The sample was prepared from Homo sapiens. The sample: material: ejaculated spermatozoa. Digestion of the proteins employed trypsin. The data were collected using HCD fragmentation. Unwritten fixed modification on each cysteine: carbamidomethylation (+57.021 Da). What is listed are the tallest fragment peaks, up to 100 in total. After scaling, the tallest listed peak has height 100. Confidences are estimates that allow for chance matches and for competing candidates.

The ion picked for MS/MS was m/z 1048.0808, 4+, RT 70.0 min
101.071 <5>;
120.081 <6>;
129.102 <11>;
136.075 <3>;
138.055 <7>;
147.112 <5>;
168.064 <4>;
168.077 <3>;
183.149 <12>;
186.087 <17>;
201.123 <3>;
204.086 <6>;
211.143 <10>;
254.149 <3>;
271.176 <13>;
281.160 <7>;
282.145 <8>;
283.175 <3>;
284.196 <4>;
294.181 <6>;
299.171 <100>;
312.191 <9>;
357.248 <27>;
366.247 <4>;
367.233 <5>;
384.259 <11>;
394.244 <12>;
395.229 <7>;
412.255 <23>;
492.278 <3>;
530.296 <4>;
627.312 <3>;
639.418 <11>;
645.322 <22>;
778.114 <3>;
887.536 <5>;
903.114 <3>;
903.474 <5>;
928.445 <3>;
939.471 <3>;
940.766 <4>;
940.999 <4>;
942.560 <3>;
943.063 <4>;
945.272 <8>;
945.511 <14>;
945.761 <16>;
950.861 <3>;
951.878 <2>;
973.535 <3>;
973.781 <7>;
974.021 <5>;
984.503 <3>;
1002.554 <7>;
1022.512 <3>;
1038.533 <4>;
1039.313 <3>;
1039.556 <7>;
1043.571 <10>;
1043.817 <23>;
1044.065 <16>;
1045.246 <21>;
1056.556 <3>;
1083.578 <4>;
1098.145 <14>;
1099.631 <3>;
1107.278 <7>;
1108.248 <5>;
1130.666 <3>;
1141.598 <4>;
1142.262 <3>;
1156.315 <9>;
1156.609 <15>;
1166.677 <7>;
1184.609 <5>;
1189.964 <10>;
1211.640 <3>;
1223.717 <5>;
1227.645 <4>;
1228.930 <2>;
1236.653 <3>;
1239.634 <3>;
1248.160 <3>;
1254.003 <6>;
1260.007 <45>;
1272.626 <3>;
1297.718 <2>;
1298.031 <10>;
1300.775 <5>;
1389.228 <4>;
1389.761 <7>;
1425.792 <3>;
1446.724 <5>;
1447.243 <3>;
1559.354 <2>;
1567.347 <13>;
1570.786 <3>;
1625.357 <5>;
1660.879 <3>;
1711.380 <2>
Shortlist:
* QGLLPLTFADPADYNKIHPVDKLTIQGLKDFTPGKPLK: 0.99
Elemental formula: C195H310N48O54
Species: Homo sapiens
Residues whose order the peaks leave open: Q1-G2, P5-L6, P11-D13, Y14-I17, P19-D21, K22-Q26, G27-L28, F31-T32, P33-K35, P36-L37
Peak assignments: a1 101.071 | immonium F 120.081 | y1-H2O 129.102 | immonium Y 136.075 | y1 147.112 | b2-H2O 168.077 | LP-CO internal 183.149 | b2 186.087 | LP internal 211.143 | a3 271.176 | b3-H2O 281.160 | b3-NH3 282.145 | PGK internal 283.175 | GLL internal 284.196 | PLT-H2O internal 294.181 | b3 299.171 | PLT internal 312.191 | y3 357.248 | a4 384.259 | b4-H2O 394.244 | b4-NH3 395.229 | b4 412.255 | b5-NH3 492.278 | PLTFA internal 530.296 | y6 639.418 | PLTFAD internal 645.322 | y21+++ 778.114 | y8 887.536 | y17++ 942.560 | y17++ 13C 943.063 | y25+++ 950.861 | y35++++ 973.535 | y35++++ 13C 973.781 | y9 1002.554 | b10-NH3 1039.556 | p-H2O++++ 1043.571 | p-NH3++++ 1043.817 | p-NH3++++ 13C 1044.065 | y28+++ 1045.246 | b10 1056.556 | y29+++ 1083.578 | y20++ 1098.145 | y30+++ 1107.278 | y10 1130.666 | y31+++ 1156.315 | y21++ 1166.677 | y32+++ 1189.964 | y34+++ 1260.007 | y35+++ 1297.718 | y12 1300.775 | y25++ 1425.792 | y28++ 1567.347